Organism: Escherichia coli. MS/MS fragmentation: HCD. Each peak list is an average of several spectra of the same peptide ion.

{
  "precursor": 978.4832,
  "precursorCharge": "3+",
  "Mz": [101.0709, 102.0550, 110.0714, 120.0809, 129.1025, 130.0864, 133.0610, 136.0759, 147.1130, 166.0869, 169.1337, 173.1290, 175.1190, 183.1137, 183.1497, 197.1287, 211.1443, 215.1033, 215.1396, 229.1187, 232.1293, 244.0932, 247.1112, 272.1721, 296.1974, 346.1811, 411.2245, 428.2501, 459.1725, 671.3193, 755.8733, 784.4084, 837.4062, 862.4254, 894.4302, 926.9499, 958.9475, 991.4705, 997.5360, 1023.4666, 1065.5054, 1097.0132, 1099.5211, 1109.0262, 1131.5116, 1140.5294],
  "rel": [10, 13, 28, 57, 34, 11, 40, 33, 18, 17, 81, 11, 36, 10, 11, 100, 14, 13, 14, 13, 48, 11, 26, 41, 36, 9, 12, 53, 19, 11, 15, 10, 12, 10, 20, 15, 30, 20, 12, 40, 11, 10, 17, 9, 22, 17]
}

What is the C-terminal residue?
N, asparagine.

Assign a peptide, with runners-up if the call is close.
VM(ox)VTSHLGRPTEGEYNEEFSLLPVVN
Confidence in the match: 0.99
Alternatives: none in contention

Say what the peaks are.
ion	m/z
y(1)	133.0610
y(2)	232.1293
y(4)	428.2501
b(2)	247.1112
b(3)	346.1811
b(6)	671.3193
b(7)	784.4084
b(9)	997.5360
b(14)++	755.8733
b(15)++	837.4062
b(16)++	894.4302
b(17)++	958.9475
b(18)++	1023.4666
b(19)++	1097.0132
b(20)++	1140.5294
y(2)-NH3	215.1033
y(4)-NH3	411.2245
b(2)-CH4SO	183.1137
b(20)-H2O++	1131.5116
internal PV-CO	169.1337
internal LP-CO	183.1497
internal PV	197.1287
internal LP	211.1443
internal NE	244.0932
internal PVV	296.1974
imm E	102.0550
imm H	110.0714
imm F	120.0809
imm Y	136.0759